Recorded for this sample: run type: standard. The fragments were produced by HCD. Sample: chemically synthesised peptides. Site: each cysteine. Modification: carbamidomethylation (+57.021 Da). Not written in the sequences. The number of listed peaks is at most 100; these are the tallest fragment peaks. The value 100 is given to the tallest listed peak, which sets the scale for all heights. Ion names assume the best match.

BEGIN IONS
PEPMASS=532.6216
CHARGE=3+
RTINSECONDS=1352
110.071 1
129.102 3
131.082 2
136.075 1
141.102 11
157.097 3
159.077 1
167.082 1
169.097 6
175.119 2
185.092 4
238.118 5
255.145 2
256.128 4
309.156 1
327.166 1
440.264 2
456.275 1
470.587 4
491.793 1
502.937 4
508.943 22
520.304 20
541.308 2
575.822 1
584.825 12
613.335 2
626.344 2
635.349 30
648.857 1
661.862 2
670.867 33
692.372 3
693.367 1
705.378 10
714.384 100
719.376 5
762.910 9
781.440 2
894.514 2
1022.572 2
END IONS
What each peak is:
175.119  y1
440.264  y4
541.308  y5
456.275  y8++
491.793  y9++
520.304  y10++
584.825  y11++
635.349  y12++
670.867  y13++
714.384  y14++
762.910  y15++
508.943  y15+++
169.097  b2
256.128  b3
327.166  b4
255.145  y2-NH3
894.514  y8-NH3
1022.572  y10-NH3
575.822  y11-H2O++
626.344  y12-H2O++
661.862  y13-H2O++
705.378  y14-H2O++
238.118  b3-H2O
309.156  b4-H2O
141.102  a2
131.082  internal SA-CO
157.097  internal PS-CO
159.077  internal SA
167.082  internal PS-H2O
185.092  internal PS
Interpretation: APSATEGALTRTPAPR
How sure: 99%
PTMs: none; Chemical formula: C67H114N22O23; Precursor mass error: +0.2 ppm; Cleavages seen: 11 of 15; Observed mass: 1594.843 Da; Residues whose order the peaks leave open: L9-R11, P13-P15